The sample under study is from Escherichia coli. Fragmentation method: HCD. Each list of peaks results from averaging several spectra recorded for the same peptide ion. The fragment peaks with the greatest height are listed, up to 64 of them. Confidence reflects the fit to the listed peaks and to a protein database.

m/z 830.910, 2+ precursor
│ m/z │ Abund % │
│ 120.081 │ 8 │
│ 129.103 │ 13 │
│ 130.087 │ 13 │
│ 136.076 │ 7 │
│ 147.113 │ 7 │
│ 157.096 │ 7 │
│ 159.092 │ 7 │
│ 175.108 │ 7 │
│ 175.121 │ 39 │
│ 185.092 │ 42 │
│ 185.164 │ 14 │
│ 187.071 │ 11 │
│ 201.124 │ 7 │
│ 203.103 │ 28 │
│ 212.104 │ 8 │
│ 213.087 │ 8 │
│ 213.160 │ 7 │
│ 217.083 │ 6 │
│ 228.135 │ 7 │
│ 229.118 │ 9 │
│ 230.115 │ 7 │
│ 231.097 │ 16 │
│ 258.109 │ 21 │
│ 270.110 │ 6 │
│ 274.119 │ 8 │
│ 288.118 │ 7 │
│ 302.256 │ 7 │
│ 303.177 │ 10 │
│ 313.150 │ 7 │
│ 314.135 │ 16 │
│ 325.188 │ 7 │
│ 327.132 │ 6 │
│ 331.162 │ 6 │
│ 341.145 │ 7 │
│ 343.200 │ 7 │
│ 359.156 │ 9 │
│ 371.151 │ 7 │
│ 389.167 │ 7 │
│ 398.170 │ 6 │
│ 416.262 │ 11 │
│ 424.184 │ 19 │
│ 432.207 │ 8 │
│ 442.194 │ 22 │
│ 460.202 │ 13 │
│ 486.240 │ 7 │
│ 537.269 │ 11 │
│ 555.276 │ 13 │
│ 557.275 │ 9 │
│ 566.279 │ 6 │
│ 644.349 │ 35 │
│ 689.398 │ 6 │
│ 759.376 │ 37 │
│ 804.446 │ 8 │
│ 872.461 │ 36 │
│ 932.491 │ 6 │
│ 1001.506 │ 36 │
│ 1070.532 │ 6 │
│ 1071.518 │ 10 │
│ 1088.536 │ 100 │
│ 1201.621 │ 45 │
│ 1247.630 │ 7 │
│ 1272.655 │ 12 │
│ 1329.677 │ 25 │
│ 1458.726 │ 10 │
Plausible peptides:
1. TTEGALSEIN(+0.98)NNLQR, strong
Molecular formula: C67H113N21O28
Calculated mass: 1659.8064 Da
Intensity explained: 73%
Stretches of unproven order: none
Fragment annotation: 175.108 a2; 175.121 y1; 185.092 b2-18; 187.071 internal EG; 201.124 internal LS; 203.103 b2; 213.087 internal TE-18; 217.083 internal SE; 228.135 internal NL; 229.118 internal IN(+0.98); 231.097 internal TE; 258.109 internal EGA; 270.110 internal TEG-18; 288.118 internal TEG; 303.177 y2; 314.135 b3-18; 359.156 internal TEGA; 389.167 b4; 416.262 y3; 432.207 a5; 442.194 b5-18; 460.202 b5; 555.276 b6-18; 644.349 y5; 759.376 y6; 872.461 y7; 1001.506 y8; 1070.532 y9-18; 1071.518 y9-17; 1088.536 y9; 1201.621 y10; 1272.655 y11; 1329.677 y12; 1458.726 y13